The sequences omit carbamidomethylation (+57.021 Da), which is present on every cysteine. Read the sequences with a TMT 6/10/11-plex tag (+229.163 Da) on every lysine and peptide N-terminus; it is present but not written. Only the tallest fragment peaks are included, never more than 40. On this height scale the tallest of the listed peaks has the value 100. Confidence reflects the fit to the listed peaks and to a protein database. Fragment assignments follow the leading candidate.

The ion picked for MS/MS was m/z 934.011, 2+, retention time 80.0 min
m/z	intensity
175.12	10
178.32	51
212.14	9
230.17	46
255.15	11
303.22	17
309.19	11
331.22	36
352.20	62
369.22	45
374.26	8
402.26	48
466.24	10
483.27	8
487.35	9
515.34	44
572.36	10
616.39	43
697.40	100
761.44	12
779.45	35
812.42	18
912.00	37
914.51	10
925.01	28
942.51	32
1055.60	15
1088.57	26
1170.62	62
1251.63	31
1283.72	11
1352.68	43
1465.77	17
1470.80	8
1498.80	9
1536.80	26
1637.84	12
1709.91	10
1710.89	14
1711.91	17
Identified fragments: 697.40: y6, 1170.62: b8, 352.20: y3-NH3, 402.26: b2, 230.17: intact tag, 369.22: y3, 515.34: b3, 616.39: b4, 1352.68: y11, 331.22: b1, 779.45: b5, 942.51: b6, 1251.63: y10, 925.01: parent-H2O++, 1088.57: y9, 1536.80: y13, 812.42: y7, 303.22: a1, 1465.77: y12, 1055.60: b7, 761.44: b5-H2O, 255.15: y2-NH3, 914.51: a6, 466.24: y4-NH3, 175.12: y1, 1498.80: b11, 487.35: a3, 374.26: a2, 1470.80: a11, 483.27: y4
Proposed peptides:
1) TALTYYLDITNPPR, probability 0.99
Mods: only the fixed ones
Theoretical neutral mass: 1866.0090 Da
Intensity explained: 83%
Bonds covered: 11 of 13
Protein: NADPH--cytochrome P450 reductase (POR, P16435)
Residues whose order the peaks leave open: I9-T10

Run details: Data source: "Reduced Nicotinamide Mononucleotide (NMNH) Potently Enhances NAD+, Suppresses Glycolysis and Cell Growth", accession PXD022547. The origin of the sample is Homo sapiens. The proteins underwent trypsin digestion. The peptide ions were fragmented by HCD; the mass spectrometer was Orbitrap Fusion Lumos.